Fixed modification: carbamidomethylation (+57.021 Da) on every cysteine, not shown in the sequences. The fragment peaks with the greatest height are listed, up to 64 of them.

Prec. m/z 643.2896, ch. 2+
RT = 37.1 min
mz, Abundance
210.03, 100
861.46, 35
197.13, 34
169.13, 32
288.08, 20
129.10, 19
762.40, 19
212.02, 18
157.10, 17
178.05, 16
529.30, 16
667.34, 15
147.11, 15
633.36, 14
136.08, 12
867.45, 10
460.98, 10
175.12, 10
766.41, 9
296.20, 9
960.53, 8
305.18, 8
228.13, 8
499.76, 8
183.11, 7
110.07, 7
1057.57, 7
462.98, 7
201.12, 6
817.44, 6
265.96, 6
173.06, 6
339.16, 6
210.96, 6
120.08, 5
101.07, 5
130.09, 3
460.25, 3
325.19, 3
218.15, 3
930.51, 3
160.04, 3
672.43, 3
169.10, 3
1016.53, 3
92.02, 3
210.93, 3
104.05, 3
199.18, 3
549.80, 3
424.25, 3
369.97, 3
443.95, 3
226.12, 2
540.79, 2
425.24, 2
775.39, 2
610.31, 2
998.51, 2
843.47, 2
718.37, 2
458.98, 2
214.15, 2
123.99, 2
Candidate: DGDMTVGQYTAK
Certainty: almost certain
Formula: C53H84N14O21S
Theoretical neutral mass: 1284.5656 Da
Precursor error: -0.8 ppm
Share of listed intensity explained: 22%
Observed mass: 1284.565 Da
Annotation:
Imm-Q: 101.07
Imm-M: 104.05
y1-H2O: 129.10
y1-NH3: 130.09
Imm-Y: 136.08
y1: 147.11
b2: 173.06
y2-NH3: 201.12
y2: 218.15
b3: 288.08
y5: 610.31
y6: 667.34
y7: 766.41
y8: 867.45
y9: 998.51
Apparently also in the isolation window: VGAPVVEGATVSAK (2+), giving b2 157.10, b3 228.13, y3 305.18, b4 325.19, y7 633.36, y8 762.40, y9 861.46, y10 960.53

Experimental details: Recorded for this sample: organism: human gut metagenome; material: feces; clinical group: healthy; extract: protein fraction from sequential DNA/RNA/protein extraction, in-gel tryptic digest. Cleavage enzyme: trypsin. Measurements were performed with Q Exactive HF as the instrument.